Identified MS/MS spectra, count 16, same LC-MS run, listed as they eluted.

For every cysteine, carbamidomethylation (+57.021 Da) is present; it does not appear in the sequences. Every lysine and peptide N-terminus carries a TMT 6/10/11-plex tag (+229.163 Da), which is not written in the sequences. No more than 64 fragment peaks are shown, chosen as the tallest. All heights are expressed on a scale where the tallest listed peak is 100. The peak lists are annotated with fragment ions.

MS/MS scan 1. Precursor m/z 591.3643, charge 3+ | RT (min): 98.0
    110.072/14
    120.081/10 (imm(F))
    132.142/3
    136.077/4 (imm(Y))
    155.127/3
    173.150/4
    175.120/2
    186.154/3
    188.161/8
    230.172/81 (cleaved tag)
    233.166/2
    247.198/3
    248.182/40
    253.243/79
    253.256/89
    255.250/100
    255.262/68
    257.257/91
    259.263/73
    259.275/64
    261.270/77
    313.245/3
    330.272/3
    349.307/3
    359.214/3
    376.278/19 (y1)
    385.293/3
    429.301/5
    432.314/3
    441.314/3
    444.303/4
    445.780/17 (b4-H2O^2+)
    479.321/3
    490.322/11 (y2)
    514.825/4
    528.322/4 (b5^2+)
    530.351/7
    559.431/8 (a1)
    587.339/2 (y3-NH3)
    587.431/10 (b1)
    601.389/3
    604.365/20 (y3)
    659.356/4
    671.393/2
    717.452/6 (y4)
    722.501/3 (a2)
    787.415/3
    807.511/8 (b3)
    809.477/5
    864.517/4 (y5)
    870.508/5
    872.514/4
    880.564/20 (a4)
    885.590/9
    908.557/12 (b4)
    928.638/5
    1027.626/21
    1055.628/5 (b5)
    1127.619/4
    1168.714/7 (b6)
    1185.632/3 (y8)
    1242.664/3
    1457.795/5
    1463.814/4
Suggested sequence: KYGTFLNNK
ID confidence: probable, 90%

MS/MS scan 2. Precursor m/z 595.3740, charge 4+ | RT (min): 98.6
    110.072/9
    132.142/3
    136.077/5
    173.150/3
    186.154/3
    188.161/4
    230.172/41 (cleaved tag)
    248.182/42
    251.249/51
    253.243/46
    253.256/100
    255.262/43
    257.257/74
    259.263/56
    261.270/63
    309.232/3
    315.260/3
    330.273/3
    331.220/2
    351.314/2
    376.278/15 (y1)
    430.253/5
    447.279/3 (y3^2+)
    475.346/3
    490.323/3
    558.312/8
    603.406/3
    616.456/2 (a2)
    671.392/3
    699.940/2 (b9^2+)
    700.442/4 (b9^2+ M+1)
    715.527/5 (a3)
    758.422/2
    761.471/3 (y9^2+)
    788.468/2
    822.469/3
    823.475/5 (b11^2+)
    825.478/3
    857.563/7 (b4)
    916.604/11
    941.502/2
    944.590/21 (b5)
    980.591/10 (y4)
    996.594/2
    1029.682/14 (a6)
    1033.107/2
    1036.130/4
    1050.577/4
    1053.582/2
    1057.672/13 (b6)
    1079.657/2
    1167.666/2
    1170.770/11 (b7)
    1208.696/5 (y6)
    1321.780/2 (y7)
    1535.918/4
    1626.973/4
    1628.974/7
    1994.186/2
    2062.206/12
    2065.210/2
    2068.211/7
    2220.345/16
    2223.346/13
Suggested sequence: GKVNSIILDSCKK
ID confidence: probable, 90%

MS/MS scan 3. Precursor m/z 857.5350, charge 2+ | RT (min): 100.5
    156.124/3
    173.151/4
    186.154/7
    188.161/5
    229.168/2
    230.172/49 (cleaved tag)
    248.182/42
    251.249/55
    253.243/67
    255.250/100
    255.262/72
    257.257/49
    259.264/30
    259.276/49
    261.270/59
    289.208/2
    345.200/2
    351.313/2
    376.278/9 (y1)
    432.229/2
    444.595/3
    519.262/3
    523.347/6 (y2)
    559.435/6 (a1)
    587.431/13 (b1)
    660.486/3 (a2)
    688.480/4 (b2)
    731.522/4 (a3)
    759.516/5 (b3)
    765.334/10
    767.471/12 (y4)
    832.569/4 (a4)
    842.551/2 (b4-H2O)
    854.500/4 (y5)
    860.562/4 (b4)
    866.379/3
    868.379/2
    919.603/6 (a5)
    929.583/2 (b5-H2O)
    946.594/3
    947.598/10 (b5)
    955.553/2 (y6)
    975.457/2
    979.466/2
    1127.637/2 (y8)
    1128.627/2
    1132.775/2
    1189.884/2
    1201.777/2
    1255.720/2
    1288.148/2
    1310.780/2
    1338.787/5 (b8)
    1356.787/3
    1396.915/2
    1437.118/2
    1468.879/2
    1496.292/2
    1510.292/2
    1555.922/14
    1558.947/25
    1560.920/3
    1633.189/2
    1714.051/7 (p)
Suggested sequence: KTATSPFFK
ID confidence: probable, 90%

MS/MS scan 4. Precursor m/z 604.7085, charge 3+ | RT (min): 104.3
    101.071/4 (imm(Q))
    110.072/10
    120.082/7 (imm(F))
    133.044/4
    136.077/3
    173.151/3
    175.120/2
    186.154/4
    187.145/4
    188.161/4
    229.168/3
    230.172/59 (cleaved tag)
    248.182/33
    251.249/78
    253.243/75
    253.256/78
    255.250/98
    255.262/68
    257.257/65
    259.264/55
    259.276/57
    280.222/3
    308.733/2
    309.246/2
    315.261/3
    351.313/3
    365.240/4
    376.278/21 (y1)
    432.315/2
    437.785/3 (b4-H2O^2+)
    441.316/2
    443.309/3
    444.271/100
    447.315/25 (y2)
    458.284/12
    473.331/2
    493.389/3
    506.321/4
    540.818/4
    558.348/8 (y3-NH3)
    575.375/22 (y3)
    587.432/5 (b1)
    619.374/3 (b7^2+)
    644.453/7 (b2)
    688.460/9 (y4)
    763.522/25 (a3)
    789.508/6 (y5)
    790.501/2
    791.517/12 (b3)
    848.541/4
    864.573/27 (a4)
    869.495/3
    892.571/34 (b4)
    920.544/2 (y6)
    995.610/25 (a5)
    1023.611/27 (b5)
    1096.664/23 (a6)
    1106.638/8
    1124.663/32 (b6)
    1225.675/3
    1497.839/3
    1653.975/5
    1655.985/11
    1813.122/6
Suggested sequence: KGFTMTIQAK
ID confidence: secure, 99%

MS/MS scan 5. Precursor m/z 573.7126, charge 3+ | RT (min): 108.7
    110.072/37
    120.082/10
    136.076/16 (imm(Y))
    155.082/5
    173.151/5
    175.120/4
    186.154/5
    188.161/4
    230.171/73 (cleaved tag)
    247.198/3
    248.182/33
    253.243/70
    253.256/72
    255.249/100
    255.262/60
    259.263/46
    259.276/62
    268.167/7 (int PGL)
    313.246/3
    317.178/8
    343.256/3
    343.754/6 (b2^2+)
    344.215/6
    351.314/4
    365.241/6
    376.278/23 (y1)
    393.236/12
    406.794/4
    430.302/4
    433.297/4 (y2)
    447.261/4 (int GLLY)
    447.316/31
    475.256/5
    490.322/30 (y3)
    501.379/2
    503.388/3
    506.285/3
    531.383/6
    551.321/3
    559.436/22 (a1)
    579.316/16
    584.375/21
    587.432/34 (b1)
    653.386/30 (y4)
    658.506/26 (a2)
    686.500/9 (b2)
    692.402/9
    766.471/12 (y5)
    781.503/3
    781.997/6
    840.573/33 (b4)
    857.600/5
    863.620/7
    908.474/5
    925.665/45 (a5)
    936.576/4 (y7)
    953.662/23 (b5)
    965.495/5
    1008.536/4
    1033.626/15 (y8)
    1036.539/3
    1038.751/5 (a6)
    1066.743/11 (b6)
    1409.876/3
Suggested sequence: KVPGLLYGGK
ID confidence: secure, 99%

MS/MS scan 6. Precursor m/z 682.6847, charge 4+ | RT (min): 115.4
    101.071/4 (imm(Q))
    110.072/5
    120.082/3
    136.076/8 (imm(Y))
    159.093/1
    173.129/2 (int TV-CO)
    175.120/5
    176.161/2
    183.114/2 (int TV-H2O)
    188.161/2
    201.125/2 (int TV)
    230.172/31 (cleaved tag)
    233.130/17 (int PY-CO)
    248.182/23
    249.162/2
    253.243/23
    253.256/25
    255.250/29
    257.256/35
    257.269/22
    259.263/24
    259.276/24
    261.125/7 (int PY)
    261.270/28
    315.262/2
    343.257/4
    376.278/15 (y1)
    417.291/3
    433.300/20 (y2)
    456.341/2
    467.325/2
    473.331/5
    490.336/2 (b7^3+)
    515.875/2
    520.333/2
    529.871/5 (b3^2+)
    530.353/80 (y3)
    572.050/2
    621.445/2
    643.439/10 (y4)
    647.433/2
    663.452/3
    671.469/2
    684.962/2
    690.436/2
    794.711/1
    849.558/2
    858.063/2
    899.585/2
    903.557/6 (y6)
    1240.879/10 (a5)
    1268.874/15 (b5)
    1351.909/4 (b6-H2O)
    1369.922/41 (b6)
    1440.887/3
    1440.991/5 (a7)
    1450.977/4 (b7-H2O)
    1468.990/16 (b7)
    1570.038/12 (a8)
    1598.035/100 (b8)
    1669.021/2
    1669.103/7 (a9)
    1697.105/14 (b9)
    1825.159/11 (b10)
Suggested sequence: KKNPITVEVQPYLPGK
ID confidence: secure, 99%

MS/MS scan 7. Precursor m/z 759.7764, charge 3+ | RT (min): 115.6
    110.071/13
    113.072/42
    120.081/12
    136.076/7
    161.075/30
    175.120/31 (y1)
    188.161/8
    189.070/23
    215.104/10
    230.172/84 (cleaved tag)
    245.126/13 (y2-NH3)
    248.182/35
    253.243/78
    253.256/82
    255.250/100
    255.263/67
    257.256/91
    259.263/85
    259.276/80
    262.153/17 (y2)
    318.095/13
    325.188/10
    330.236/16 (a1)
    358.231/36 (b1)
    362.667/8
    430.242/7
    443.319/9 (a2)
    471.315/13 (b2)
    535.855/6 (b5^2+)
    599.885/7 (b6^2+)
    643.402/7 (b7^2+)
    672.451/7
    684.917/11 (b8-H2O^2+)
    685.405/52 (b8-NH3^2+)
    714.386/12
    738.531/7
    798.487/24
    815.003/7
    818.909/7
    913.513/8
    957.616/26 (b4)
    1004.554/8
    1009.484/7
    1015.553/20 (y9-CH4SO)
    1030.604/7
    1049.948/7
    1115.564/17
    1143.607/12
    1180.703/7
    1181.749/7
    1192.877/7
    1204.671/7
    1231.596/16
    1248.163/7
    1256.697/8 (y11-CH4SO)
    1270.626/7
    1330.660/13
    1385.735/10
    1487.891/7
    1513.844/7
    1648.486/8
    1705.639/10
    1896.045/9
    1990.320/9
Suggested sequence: QIKEIQSTLQQM(+15.99)ISR
ID confidence: secure, 99%

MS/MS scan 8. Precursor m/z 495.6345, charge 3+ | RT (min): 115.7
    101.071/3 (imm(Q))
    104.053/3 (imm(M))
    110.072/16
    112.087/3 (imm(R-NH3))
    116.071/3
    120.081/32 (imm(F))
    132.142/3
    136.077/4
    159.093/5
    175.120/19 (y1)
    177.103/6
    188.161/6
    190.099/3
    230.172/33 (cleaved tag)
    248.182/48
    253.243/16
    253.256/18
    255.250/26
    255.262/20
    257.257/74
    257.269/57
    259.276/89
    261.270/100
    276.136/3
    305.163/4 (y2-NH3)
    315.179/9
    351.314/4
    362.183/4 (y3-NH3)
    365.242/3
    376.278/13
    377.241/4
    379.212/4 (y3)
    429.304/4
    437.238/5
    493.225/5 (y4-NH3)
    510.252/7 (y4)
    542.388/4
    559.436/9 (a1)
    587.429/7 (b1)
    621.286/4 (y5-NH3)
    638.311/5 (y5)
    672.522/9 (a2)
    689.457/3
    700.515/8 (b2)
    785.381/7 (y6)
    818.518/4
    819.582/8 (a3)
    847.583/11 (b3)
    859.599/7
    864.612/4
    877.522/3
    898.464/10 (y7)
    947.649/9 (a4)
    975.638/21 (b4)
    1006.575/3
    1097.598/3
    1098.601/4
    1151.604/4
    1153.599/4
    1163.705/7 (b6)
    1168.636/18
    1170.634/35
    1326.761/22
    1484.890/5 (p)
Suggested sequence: KLFQMGFR
ID confidence: secure, 99%

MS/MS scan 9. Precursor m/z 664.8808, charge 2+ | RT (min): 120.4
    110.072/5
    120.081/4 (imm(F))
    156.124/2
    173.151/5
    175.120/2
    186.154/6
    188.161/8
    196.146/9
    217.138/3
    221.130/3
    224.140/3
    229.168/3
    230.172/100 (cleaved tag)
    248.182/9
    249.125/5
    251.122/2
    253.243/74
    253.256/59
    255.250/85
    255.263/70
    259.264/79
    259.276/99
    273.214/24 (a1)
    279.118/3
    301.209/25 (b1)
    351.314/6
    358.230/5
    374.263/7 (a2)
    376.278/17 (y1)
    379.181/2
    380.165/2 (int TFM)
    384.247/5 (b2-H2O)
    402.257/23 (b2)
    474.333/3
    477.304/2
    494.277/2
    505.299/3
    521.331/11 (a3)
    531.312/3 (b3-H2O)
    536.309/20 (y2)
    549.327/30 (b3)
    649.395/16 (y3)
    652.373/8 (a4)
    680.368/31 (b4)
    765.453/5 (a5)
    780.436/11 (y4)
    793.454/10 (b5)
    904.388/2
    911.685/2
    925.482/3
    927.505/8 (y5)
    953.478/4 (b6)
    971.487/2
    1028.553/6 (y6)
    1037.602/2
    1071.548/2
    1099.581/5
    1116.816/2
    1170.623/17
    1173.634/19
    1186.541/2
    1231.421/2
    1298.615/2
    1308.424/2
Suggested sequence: ATFMLCK
ID confidence: secure, 99%

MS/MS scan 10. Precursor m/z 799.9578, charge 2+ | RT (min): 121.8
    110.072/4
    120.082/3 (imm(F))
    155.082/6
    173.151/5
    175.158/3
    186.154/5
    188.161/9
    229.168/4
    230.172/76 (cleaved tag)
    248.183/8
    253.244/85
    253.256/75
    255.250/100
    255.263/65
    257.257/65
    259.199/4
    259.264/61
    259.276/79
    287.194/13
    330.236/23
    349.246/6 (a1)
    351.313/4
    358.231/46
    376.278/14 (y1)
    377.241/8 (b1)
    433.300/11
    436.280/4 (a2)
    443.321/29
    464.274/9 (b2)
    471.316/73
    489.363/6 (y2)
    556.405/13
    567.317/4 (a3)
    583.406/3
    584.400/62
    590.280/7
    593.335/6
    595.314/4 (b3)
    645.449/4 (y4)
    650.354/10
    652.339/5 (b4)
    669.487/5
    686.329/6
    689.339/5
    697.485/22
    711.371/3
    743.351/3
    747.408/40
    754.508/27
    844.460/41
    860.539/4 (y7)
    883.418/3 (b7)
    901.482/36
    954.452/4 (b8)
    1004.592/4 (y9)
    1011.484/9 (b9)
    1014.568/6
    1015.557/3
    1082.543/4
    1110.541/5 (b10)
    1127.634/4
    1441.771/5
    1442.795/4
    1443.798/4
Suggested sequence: FSMGSSGAGVLK
ID confidence: probable, 90%
Probable co-eluting peptide: GALLLGPPGCGK, charge 2, m/z 799.48; its peaks: 358.231 = b2, 433.300 = y2, 471.316 = b3, 584.400 = b4, 593.335 = y3, 650.354 = y4, 697.485 = b5, 747.408 = y5, 754.508 = b6, 844.460 = y6, 901.482 = y7, 1014.568 = y8

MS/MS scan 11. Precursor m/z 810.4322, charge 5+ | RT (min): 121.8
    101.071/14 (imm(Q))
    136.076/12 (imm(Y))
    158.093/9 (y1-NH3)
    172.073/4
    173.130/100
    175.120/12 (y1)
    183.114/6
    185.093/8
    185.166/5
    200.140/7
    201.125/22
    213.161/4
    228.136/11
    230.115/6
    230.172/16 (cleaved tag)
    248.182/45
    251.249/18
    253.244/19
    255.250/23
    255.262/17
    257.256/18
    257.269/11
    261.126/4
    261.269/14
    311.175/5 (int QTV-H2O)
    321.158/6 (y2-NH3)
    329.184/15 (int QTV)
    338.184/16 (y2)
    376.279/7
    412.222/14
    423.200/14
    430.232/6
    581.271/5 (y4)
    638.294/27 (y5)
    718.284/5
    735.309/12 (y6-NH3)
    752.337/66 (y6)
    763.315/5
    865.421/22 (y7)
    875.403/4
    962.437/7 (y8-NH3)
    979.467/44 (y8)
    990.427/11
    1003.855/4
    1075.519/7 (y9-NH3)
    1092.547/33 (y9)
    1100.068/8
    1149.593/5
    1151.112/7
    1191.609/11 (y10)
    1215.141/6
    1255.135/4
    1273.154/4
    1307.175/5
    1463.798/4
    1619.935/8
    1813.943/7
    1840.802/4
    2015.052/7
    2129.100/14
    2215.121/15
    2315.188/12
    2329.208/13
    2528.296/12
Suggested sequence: SIQTVSLDLSHQSKDTTNENSLVLNINGNEYR
ID confidence: probable, 90%

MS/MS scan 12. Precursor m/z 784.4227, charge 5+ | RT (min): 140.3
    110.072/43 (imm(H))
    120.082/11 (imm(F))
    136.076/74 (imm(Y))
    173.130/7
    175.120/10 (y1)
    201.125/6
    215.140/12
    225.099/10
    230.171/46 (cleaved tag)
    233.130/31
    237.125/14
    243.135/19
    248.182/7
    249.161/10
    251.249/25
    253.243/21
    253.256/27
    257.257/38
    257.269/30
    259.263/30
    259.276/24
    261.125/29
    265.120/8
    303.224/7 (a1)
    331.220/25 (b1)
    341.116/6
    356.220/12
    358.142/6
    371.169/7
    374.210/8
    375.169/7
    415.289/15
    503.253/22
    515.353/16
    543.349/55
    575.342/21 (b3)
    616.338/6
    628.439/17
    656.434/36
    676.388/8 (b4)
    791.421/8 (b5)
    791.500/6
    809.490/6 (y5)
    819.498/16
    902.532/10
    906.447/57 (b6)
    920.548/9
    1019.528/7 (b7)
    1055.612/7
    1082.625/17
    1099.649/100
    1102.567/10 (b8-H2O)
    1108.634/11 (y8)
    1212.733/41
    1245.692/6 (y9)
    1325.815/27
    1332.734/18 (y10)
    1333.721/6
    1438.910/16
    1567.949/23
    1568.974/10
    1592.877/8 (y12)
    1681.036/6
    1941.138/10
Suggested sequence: TPFTDDITVSFSHQGVLHNFISHGEIGYKGR
ID confidence: probable, 90%

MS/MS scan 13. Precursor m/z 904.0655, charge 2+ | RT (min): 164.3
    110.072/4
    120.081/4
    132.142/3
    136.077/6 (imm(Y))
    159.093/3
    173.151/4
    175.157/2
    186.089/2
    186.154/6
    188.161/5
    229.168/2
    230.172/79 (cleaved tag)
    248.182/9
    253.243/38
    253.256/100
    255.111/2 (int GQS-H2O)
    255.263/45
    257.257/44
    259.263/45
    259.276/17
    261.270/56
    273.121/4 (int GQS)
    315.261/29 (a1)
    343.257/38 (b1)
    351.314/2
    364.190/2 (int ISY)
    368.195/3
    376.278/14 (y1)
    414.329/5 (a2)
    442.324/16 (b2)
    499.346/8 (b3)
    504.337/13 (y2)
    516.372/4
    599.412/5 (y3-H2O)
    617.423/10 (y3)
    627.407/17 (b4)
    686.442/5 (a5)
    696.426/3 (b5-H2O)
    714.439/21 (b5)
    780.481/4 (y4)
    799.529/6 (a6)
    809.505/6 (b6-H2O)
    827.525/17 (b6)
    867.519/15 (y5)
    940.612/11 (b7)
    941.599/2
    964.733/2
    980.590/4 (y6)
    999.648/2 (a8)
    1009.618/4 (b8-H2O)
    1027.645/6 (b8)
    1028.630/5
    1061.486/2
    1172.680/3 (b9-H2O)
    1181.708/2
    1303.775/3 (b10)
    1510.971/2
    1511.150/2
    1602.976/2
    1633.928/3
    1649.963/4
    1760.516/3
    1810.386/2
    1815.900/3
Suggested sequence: LVGQSIISYLQK
ID confidence: secure, 99%

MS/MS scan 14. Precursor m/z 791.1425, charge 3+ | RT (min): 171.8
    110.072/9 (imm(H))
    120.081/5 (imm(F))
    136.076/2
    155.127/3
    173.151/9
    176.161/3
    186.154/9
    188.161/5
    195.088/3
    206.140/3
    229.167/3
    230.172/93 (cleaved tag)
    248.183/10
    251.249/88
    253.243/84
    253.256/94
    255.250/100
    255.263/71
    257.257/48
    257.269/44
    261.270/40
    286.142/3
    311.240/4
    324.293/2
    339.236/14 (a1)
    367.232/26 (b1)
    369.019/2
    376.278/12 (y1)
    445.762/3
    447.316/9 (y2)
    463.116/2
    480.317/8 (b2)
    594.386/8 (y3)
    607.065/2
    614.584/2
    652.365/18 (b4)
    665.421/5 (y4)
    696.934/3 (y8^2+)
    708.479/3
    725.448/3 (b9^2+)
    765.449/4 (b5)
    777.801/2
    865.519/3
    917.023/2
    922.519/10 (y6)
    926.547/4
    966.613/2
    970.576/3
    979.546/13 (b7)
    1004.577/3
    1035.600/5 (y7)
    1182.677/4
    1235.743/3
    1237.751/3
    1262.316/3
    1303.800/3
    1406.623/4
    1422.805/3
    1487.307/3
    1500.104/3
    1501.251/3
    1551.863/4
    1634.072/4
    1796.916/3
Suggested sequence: HLGDLVDKLEQAFAK
ID confidence: secure, 99%

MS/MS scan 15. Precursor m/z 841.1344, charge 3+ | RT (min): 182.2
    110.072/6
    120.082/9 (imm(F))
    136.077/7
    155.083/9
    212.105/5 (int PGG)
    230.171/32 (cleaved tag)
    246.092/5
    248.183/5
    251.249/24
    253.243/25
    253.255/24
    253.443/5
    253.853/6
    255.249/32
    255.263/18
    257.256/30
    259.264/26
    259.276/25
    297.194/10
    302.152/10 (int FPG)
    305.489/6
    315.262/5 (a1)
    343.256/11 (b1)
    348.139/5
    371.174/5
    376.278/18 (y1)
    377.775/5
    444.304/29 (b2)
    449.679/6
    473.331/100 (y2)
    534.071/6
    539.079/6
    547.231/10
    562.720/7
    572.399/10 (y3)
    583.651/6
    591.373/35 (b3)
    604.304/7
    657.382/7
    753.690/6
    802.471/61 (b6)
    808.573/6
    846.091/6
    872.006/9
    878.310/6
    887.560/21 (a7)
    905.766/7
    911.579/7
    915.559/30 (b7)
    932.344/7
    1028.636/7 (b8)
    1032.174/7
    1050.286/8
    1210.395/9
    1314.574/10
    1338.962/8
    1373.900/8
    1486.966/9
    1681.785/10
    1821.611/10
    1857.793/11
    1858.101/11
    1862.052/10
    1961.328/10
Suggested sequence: LTFPGGILAGCSPGFMNVPK
ID confidence: probable, 90%

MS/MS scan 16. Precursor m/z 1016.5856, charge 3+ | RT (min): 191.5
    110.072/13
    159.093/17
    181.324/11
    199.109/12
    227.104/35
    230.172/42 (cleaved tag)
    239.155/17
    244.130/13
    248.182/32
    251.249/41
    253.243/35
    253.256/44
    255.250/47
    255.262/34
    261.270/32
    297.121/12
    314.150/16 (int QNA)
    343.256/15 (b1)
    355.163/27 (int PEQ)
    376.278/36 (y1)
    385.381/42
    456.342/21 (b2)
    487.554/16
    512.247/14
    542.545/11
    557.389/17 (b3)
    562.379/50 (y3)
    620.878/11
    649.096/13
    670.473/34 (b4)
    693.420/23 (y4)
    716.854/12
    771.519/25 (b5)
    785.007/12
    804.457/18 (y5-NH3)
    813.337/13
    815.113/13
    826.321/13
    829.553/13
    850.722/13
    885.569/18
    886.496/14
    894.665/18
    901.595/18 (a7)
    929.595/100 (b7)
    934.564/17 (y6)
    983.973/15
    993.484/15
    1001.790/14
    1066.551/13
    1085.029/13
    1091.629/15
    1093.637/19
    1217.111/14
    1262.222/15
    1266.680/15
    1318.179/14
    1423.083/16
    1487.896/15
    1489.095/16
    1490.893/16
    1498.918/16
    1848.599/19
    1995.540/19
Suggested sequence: IITITGTPEQIQNAQYLLQMSVK
ID confidence: probable, 90%

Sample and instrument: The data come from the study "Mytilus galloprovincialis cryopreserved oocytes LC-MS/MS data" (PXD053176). Sample: Mytilus galloprovincialis. Recorded for this sample: material: oocytes; multiplexed conditions: seawater control, DMSO 1.5 M, ethylene glycol 1.5 M, each cryoprotectant with flash freezing or monitored slow freezing; fraction: 8. The proteins underwent trypsin digestion. Data were collected on LTQ Orbitrap Elite.